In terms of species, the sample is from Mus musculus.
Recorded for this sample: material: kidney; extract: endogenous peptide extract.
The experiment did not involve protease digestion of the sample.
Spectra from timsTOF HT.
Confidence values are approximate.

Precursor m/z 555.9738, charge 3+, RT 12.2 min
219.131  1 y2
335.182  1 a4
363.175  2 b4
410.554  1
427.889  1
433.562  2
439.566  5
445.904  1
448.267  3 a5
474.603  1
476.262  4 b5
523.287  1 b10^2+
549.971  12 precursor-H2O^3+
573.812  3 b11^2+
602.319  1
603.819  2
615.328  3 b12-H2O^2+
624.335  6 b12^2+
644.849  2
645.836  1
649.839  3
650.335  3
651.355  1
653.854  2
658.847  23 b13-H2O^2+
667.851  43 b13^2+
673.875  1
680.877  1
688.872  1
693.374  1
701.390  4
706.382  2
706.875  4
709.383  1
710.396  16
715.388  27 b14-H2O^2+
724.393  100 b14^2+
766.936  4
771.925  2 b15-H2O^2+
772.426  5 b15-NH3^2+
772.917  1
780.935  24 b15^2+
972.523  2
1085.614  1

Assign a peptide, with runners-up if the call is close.
AGPHIKRGNNTTSLLS (99%)